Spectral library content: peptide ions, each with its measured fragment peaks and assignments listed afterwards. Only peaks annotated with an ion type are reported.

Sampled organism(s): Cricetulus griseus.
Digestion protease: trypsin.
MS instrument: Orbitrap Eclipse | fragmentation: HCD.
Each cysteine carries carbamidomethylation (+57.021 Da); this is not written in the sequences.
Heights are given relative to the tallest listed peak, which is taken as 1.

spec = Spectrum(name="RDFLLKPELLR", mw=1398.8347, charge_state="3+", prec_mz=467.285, mass=np.array([175.119, 199.107, 215.139, 227.103, 235.110, 242.187, 243.134, 263.103, 272.136, 288.204, 314.195, 340.187, 369.733, 378.243, 401.283, 419.204, 504.293, 515.267, 530.327, 532.285, 610.356, 617.376, 627.381, 645.370, 755.474, 773.465, 868.563]), rel_int=np.array([0.15, 0.03, 0.07, 0.04, 0.04, 0.03, 0.08, 0.04, 0.04, 0.02, 0.47, 0.05, 0.03, 0.06, 0.11, 0.07, 0.08, 0.04, 0.13, 0.31, 0.04, 0.28, 1.00, 0.46, 0.06, 0.24, 0.03]), ann=["y1", "internal-PE-CO", "internal-EL-CO", "internal-PE", "internal-DF-CO", "internal-LK", "internal-EL", "internal-DF", "b2", "y2", "y5²⁺", "internal-PEL", "y6-NH3²⁺", "y6²⁺", "y3", "b3", "a4", "b4-NH3", "y4", "b4", "y5-NH3", "a5", "y5", "b5", "y6", "b6", "y7"])
Estimated confidence: 99%

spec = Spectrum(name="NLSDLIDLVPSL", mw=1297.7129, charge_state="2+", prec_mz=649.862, mass=np.array([157.097, 185.092, 200.139, 201.123, 219.133, 227.175, 228.134, 229.117, 298.177, 316.187, 342.201, 430.193, 515.282, 526.252, 543.276, 639.333, 656.356, 771.387, 867.446, 884.474]), rel_int=np.array([0.07, 0.30, 0.13, 0.04, 0.14, 0.02, 0.11, 0.05, 0.05, 1.00, 0.04, 0.07, 0.04, 0.07, 0.07, 0.03, 0.03, 0.14, 0.04, 0.05]), ann=["internal-PS-CO", "internal-PS", "a2", "y2-H2O", "y2", "internal-LI", "b2", "internal-DL", "y3-H2O", "y3", "internal-DLI", "b4", "a5", "b5-NH3", "b5", "b6-NH3", "b6", "b7", "b8-NH3", "b8"])
Estimated confidence: 99%